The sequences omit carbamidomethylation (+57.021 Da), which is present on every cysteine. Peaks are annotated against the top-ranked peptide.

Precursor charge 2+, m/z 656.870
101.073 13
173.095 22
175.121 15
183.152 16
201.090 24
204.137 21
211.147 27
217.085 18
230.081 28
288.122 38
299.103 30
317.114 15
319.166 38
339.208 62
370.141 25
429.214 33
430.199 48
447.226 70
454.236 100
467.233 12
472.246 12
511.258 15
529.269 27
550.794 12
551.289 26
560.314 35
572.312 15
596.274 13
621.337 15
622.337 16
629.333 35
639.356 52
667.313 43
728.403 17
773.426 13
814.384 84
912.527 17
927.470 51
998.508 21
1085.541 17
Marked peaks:
mz,ion
204.137,y2 +GK
572.312,y6
629.333,y7 +G
728.403,y8 +V
912.527,y10 +AL
217.085,b2 +TD
288.122,b3 +A
472.246,b5 +IA
454.236,b5-H2O
Top hit: TDAIALVGPN[+0.9840]GVGK
Conf.: 0.90
Modifications: deamidation on N10
Formula: C57H97N15O20
Share of listed intensity explained: 23%
Bond coverage: 8 of 13
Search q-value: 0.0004
Species: Brochothrix thermosphacta
Order taken from the database: T1-D2, P9-V12, G13-K14

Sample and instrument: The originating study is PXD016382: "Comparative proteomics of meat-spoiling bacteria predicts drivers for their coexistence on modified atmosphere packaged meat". Sample details: material: bacterial cells; medium: meat simulation medium; time: exponential growth phase. Digestion of the proteins employed trypsin. Mass spectrometer: Q Exactive HF-X. Fragmentation method: HCD.